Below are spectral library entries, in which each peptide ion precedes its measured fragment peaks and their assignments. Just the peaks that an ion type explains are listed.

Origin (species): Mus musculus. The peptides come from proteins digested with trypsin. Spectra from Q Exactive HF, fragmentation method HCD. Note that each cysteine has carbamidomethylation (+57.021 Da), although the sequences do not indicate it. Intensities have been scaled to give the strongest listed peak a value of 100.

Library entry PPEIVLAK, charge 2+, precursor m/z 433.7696
129.102:90 y1-H2O
130.086:55 y1-NH3
147.112:100 y1
201.123:11 y2-NH3
218.149:33 y2
385.243:22 y7(2+)
536.306:13 b5
769.479:26 y7
Reliability: high, 98%

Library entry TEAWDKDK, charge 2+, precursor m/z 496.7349
129.102:39 y1-H2O
130.086:11 y1-NH3
147.112:15 y1
159.091:14 imm(W)
203.102:100 a2
231.096:62 b2
244.128:18 y2-H2O
258.122:7 int(AW)
262.138:14 y2
302.133:10 b3
359.154:7 int(DKD)
390.233:20 y3
437.206:10 y7-H2O(2+)
505.259:25 y4
691.338:29 y5
762.375:70 y6
891.418:8 y7
Reliability: high, 99%

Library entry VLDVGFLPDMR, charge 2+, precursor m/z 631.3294
120.080:97 imm(F)
175.118:54 y1
185.164:67 a2
213.159:38 b2
306.158:78 y2
328.185:58 b3
518.233:27 y4
778.389:20 y6
835.410:100 y7
934.476:34 y8
1049.505:67 y9
Reliability: high, 99%

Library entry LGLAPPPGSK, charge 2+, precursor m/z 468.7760
129.102:100 y1-H2O
130.086:43 y1-NH3
143.117:10 a2
147.112:60 y1
171.112:15 b2
266.148:16 int(APP)
284.195:18 b3
291.664:12 y6(2+)
388.217:11 y4
485.269:35 y5
582.323:57 y6
653.359:12 y7
Reliability: high, 99%